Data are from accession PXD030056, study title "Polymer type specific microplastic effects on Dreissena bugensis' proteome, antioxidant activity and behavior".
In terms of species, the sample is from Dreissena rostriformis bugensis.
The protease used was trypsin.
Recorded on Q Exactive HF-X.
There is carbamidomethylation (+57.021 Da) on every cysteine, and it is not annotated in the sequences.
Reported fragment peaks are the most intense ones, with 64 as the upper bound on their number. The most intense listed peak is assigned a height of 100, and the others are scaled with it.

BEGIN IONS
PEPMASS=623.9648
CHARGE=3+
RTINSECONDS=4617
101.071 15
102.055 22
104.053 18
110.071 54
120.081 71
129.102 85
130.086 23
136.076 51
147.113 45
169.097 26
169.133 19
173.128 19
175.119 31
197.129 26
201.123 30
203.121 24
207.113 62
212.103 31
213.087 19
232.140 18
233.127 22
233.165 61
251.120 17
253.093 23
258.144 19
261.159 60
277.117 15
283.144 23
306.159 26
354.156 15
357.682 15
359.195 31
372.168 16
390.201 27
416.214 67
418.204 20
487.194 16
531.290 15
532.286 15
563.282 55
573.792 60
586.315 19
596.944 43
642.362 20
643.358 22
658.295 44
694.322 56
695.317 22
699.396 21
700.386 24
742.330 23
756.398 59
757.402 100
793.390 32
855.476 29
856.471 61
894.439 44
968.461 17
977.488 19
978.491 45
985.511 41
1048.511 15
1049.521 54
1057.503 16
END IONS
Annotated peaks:
104.053	imm M
110.071	imm H
120.081	imm F
129.102	y1-H2O
130.086	y1-NH3
136.076	imm Y
147.113	y1
207.113	a2
354.156	b3-H2O
359.195	y3
372.168	b3
416.214	y4
487.194	b4
563.282	y5
694.322	y6
793.390	y7
894.439	y8
1057.503	y9
Putative peptide: SFHDKTPYTVMFGPDK, probability 0.99
Elemental formula: C86H124N20O25S
Monoisotopic mass: 1868.8767 Da
Error: -2.2 ppm
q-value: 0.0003
Observed mass: 1868.873 Da
Order not shown by the fragments: S1-H3, K5-P7, P14-D15